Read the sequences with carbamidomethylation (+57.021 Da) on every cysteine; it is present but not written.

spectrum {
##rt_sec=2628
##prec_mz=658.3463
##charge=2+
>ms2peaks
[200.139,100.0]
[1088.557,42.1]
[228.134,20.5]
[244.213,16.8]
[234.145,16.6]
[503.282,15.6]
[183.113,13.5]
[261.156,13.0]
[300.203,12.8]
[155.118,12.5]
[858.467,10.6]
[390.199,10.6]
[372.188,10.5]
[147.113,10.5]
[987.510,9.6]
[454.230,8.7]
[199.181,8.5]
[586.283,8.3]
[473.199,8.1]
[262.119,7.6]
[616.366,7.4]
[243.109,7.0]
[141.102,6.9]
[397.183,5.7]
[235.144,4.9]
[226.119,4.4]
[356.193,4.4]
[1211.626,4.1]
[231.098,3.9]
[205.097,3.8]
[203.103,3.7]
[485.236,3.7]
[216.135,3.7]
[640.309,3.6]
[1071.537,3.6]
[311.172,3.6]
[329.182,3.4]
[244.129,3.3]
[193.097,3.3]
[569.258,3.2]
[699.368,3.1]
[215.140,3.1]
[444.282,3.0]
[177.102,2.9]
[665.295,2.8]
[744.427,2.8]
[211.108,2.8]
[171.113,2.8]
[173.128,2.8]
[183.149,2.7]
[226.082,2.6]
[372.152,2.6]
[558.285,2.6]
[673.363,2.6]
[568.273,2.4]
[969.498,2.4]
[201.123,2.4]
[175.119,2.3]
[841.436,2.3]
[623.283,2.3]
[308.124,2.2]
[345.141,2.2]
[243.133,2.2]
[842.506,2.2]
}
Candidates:
* NITENQIIENK	99%
Molecular formula: C55H94N16O21
Mass error: +0.1 ppm
Intensity explained: 62%
Backbone bonds with an ion: 9 of 10
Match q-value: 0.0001
From protein: UDP-glucose:glycoprotein glucosyltransferase, putative (EHI_015280, C4M0W6)
Residues the ladder does not order: N1-I2
Ions assigned:
a2 200.139
y9 1088.557
b2 228.134
y4 503.282
y2 261.156
y7 858.467
y3 390.199
y3-H2O 372.188
y1 147.113
y8 987.510
internal TENQ 473.199
y5 616.366
internal NQ 243.109
internal NQI 356.193
internal TE 231.098
internal TE-CO 203.103
internal ENQI 485.236
y9-NH3 1071.537
b3-H2O 311.172
b3 329.182
y2-NH3 244.129
internal IT 215.140
y6 744.427
b2-NH3 211.108
internal ENQ 372.152
y8-H2O 969.498
y7-NH3 841.436
internal TEN 345.141
internal IE 243.133

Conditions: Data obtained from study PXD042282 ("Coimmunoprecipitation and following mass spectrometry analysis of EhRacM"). Species: Entamoeba histolytica HM-1:IMSS. Conditions of this sample: strain: HM-1:IMSS; material: trophozoites; genotype: empty vector (pEhEx-HA mock); treatment: DSP crosslinking; medium: BIS medium; extract: anti-HA co-immunoprecipitation eluate. Proteolytic enzyme: trypsin. MS/MS acquired on Orbitrap Fusion Lumos.